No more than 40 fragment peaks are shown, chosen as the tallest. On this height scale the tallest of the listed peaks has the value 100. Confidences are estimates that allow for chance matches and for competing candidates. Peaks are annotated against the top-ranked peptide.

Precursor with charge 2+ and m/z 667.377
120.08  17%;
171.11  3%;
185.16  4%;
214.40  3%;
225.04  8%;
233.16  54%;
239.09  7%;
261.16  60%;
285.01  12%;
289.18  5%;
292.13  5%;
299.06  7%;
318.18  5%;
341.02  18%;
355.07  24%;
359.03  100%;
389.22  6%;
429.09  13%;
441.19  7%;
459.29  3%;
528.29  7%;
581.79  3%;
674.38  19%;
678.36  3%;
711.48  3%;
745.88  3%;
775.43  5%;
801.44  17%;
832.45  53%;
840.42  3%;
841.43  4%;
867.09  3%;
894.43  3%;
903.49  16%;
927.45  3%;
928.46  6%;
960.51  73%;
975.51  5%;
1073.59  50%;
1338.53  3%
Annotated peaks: 289.18 = y3 +AAK; 459.29 = y5 +GL; 674.38 = y8 +GSA; 775.43 = y9 +T; 832.45 = y10 +G; 903.49 = y11 +A; 960.51 = y12 +G; 1073.59 = y13 +L; 261.16 = b2 +IF; 528.29 = y13-H2O++; 233.16 = a2; 171.11 = internal-LG; 318.18 = internal-FLG; 389.22 = internal-FLGA; 120.08 = imm(F)
Top candidate: IFLGAGTGSAGLAAK, probability 99%
Chemical formula: C60H100N16O18
Monoisotopic mass: 1332.7402 Da
Explained intensity: 59%
Backbone bonds with an ion: 8 of 14
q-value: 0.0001
Stretches of unproven order: I1-F2, G8-A10, G11-L12, A13-K15

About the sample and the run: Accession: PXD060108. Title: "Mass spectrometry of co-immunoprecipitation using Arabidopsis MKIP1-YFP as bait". Organism(s): Arabidopsis thaliana. Experimental condition: strain: Col-0; extract: anti-YFP co-immunoprecipitate. The protease here was trypsin. The data come from Q Exactive. Processing: isotope clusters collapsed and converted to charge 1; other peaks left as measured.